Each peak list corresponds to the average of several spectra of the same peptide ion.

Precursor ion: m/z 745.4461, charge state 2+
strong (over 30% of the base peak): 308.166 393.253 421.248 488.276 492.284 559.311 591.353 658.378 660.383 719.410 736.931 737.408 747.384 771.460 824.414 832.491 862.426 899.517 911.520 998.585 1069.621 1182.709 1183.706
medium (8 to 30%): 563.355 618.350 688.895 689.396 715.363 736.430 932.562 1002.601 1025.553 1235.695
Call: LGHLAVQLVAGGGGIK (confidence 0.99)
Mods: none
Chemical formula: C67H116N20O18
Bond coverage: 10 of 15
Peak identities:
308.166 b3
393.253 a4
421.248 b4
488.276 y6
492.284 b5
559.311 y7
563.355 a6
591.353 b6
658.378 y8
660.383 y14^2+
688.895 y15^2+
689.396 y15^2+ iso1
719.410 b7
736.430 precursor-H2O^2+
736.931 precursor-H2O^2+ iso1
771.460 y9
832.491 b8
899.517 y10
998.585 y11
1002.601 b10
1069.621 y12
1182.709 y13
1183.706 y13 iso1

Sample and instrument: Origin (species): Zea mays. Tandem mass spectra were obtained by CID.